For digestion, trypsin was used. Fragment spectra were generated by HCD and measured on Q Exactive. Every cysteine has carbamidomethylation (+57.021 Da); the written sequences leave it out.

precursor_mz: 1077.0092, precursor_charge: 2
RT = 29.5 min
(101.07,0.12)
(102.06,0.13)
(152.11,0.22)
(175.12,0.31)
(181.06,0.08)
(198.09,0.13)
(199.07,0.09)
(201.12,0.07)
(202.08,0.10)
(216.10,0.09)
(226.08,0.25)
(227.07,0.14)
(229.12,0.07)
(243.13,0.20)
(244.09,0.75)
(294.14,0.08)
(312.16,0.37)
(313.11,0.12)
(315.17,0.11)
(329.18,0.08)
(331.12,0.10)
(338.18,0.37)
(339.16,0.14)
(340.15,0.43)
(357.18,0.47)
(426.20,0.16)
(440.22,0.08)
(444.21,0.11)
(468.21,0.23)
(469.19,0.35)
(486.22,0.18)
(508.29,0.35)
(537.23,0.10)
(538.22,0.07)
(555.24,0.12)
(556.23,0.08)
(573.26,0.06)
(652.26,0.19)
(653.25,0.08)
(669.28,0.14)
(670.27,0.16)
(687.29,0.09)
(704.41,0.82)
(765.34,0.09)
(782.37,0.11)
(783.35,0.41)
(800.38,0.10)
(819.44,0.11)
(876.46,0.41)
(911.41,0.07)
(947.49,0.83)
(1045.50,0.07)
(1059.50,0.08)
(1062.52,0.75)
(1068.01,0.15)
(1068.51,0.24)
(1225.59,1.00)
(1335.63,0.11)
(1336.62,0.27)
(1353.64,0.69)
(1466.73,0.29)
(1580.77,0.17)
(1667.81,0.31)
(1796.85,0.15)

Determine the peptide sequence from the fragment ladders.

The precursor at m/z 1077.0092, charge 2+, has a neutral mass of 2152.004 Da.

y series, C-terminal residue first, counted from water plus a proton (19.018):
y1 175.12: +156.10 = R
y2 338.18: +163.06 = Y
y4 508.29: +170.11 = possibly A + V, or G + L/I
y? 704.41: +196.12 = possibly P + V
y? 819.44: +115.03 = D
y? 876.46: +57.02 = G
y? 947.49: +71.03 = A
y? 1062.52: +115.03 = D
y? 1225.59: +163.07 = Y
y? 1353.64: +128.05 = Q
y? 1466.73: +113.09 = L/I
y? 1580.77: +114.04 = N
y? 1667.81: +87.04 = S
y? 1796.85: +129.04 = E
MH+ exceeds the last y ion by 356.16, corresponding to an unassigned stretch

b-ion series, N-terminus onward, starting at 1.007 (a proton):
b2 244.09: +243.08 = possibly D + Q, or E + N, or G + W
b3 357.18: +113.09 = L/I
b4 486.22: +129.04 = E
b5 573.26: +87.04 = S
b6 687.29: +114.03 = N
b7 800.38: +113.09 = L/I

Reading, N- to C-terminus: [243.08 Da]LESNLQYDAGD[196.12 Da][170.11 Da]YR (unresolved stretches are given as masses). Read L as L or I.

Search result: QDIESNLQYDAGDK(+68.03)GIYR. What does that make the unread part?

243.08: QD, 243.086 by calculation
196.12: K(+68.03), 196.121 by calculation
170.11: GI, 170.106 by calculation
Whole peptide: calculated 2152.007 Da, measured 2152.004.

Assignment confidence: almost certain
Labelled peaks: y_10 1225.59, y_8 947.49, y_5 704.41, b_2 244.09, y_9 1062.52, y_11 1353.64, b_3 357.18, b_3-NH3 340.15, y_7 876.46, b_7-NH3 783.35, internal DK(+68.03) 312.16, y_2 338.18, b_4-NH3 469.19, y_4 508.29, y_1 175.12, y_14 1667.81, y_12 1466.73, y_11-NH3 1336.62, b_2-H2O 226.08, precursor-NH3++ 1068.51, b_4-H2O 468.21, internal IE 243.13, b_4 486.22, y_13 1580.77, b_6-NH3 670.27, internal GDK(+68.03)G 426.20, y_15 1796.85, precursor-H2O++ 1068.01, b_2-NH3 227.07, b_3-H2O 339.16, b_6-H2O 669.28, immonium E 102.06, internal ESN-H2O 313.11, b_5-H2O 555.24, a_1 101.07, internal SNL 315.17, y_6 819.44, y_11-H2O 1335.63, internal IESN 444.21, b_7-H2O 782.37, internal SN 202.08, b_7 800.38, internal ESN 331.12, b_6 687.29, a_2 216.10, b_5-NH3 556.23, a_3 329.18, internal AGDK(+68.03) 440.22, internal DI-CO 201.12, y_9-NH3 1045.50, b_8-NH3 911.41, internal DI 229.12, b_5 573.26